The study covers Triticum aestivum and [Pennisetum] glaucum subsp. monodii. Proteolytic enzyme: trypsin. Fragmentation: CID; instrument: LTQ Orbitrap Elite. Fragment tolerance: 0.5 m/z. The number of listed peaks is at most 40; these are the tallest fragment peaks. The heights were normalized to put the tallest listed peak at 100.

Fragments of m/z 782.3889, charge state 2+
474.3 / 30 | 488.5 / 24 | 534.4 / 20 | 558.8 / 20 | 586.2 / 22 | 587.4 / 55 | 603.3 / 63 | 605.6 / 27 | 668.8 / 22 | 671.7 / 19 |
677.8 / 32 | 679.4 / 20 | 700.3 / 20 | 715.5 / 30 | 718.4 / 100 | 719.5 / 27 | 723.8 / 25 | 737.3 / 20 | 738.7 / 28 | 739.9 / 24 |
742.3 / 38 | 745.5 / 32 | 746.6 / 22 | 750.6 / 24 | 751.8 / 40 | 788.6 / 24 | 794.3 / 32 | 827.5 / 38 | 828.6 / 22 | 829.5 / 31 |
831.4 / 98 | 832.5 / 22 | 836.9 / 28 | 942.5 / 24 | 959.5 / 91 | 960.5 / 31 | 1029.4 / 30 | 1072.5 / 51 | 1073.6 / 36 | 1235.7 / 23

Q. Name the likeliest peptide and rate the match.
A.
  GGTLYLQLDDANQR	high

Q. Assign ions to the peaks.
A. y4 = 488.5, y5 = 603.3, y6 = 718.4, y7 = 831.4, y8 = 959.5, y9 = 1072.5, y10 = 1235.7, y5-NH3 = 586.2, y6-H2O = 700.3, y8-NH3 = 942.5, b5-H2O = 474.3, b6-H2O = 587.4, b8-NH3 = 829.5, y6 13C = 719.5, y7 13C = 832.5, y8 13C = 960.5, y9 13C = 1073.6

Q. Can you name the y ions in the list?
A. y4, y5, y6, y7, y8, y9 and y10.

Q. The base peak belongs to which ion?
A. Peak m/z 718.4 -> y6: the last 6 residues (DDANQR), charge 1+.

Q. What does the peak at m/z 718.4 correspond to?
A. The ion y6 accounts for m/z 718.4: the last 6 residues (DDANQR), charge 1+.

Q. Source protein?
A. Uncharacterized protein (CFC21_035083, A0A9R1F5B4, Triticum aestivum), residues 300 to 313 (not unique: other genes encoding it, 2).